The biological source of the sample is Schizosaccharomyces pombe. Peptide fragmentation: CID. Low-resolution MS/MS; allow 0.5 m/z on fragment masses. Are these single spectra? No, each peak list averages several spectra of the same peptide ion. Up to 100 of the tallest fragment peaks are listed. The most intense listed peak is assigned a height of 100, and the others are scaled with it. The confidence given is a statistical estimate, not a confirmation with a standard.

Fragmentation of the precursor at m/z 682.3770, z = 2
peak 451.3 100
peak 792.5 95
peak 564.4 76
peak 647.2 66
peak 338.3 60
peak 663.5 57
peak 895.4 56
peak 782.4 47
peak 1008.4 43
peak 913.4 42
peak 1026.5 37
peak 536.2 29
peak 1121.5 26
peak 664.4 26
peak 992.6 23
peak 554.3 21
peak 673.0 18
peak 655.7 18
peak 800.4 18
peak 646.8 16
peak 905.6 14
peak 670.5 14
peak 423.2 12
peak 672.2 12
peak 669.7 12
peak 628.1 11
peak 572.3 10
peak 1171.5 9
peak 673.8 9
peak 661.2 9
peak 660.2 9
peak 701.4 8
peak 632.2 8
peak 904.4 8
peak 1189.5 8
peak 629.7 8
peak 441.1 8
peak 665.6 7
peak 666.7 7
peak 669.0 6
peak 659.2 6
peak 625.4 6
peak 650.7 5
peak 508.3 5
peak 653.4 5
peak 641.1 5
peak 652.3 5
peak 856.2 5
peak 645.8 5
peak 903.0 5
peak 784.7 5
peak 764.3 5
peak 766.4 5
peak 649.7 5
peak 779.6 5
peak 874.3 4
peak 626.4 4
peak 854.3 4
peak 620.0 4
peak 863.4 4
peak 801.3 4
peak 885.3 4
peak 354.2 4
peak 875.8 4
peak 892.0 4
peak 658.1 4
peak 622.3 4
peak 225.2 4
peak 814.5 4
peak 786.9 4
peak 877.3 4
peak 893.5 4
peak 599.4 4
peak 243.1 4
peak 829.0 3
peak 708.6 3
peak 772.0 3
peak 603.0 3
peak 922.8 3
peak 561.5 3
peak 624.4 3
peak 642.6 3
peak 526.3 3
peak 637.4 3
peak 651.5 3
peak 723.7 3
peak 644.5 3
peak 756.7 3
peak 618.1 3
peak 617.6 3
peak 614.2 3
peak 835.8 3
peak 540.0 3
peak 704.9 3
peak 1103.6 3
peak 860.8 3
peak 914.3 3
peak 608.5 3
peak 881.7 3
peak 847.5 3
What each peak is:
b2-H2O 225.2
b2 243.1
y2 338.3
b3-H2O 354.2
y3 451.3
b5-H2O 554.3
y4 564.4
b5 572.3
y5 663.5
y5 iso1 664.4
b6 701.4
b7-H2O 782.4
y6 792.5
b7 800.4
b7 iso1 801.3
y7 905.6
b8 913.4
b8 iso1 914.3
y8 992.6
b9 1026.5
y9-H2O 1103.6
Shortlist:
#1 EIESLEVIIYR	99%
Modified residues: none
Elemental formula: C62H102N14O20
Intensity explained: 51%
Backbone bonds with an ion: 8 of 10
Source protein: Long-chain-fatty-acid--CoA ligase 1 (lcf1, O60135)
Location: 188-198
Species: Schizosaccharomyces pombe